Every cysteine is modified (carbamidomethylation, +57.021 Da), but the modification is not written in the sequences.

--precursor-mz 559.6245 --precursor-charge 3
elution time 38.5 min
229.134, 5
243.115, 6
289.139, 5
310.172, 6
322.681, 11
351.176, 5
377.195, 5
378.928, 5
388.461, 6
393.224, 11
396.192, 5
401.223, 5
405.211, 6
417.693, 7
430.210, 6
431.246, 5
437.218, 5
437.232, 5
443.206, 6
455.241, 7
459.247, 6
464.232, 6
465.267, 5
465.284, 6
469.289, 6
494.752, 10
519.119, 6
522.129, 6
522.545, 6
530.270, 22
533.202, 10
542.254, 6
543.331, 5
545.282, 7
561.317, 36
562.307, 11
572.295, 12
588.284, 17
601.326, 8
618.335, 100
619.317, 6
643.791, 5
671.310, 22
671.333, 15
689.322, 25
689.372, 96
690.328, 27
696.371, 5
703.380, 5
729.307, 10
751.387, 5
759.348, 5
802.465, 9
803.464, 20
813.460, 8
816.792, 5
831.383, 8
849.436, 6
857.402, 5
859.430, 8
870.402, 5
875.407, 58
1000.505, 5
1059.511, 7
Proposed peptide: KGCLETWIAGPAFAR
Match confidence: 0.99
Other candidates: none
Modifications: only the fixed ones
Error: +0.7 ppm
Share of listed intensity explained: 55%
Protein match: Glucokinase (CCNA_02549, A0A0H3CAT2)
Protein positions: 179-193
Observed mass: 1675.852 Da
Residues whose order the peaks leave open: K1-L4, P11-A12, F13-R15
Assignments:
y3: 393.22
a4: 431.25
b4: 459.25
b8 2+: 494.75
b9 2+: 530.27
y5: 561.32
b5: 588.28
y6: 618.34
b6-H2O: 671.31
b6: 689.32
y7: 689.37
y8: 802.47
b7-H2O: 857.40
b7: 875.41
b9: 1059.51

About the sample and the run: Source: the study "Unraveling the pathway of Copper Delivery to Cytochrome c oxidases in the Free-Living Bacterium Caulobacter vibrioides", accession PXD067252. Source species: Caulobacter vibrioides NA1000. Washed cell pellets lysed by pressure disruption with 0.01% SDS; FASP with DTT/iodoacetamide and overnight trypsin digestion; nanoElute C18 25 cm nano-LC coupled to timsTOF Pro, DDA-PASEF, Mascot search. The sample: strain: NA1000; material: whole cells. Protein digestion was performed with trypsin. Source instrument: timsTOF Pro.